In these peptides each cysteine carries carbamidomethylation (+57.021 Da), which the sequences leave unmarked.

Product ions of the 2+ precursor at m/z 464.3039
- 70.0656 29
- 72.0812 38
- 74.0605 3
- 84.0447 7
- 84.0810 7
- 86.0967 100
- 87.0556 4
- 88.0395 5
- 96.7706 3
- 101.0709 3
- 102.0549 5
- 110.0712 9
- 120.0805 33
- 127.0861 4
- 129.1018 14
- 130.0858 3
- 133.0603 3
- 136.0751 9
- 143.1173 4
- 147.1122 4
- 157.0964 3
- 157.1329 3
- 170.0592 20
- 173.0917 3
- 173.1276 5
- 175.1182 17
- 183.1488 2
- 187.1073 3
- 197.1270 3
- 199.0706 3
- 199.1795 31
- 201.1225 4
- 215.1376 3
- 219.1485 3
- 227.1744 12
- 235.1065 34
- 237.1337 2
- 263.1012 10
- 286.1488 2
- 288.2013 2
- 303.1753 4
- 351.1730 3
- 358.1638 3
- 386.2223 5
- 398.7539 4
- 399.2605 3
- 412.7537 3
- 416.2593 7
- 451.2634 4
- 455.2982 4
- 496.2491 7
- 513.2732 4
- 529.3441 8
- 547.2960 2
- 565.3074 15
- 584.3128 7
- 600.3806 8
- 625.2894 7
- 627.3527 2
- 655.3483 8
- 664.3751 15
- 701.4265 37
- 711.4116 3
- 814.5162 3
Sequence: LLTALLQR (50%) / ILTALLQR (50%)
Measured neutral mass: 926.593 Da
Matched peaks, assuming the first: y1 (175.1182), y2 (303.1753), y3 (416.2593), y4 (529.3441), y5 (600.3806), y6 (701.4265), y7 (814.5162), b2 (227.1744), b4 (399.2605), y2-NH3 (286.1488), y7-H2O++ (398.7539), a2 (199.1795), precursor-H2O++ (455.2982), immonium T (74.0605), immonium Q-NH3 (84.0447), immonium L/I (86.0967), immonium Q (101.0709)

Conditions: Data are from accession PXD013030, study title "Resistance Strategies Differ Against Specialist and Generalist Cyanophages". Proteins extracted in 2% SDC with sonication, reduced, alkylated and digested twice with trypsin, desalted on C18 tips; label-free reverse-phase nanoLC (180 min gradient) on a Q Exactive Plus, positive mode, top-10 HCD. Sample conditions: organism: Synechococcus; treatment: cyanophage infection. Digested with trypsin. The method of fragmentation was HCD.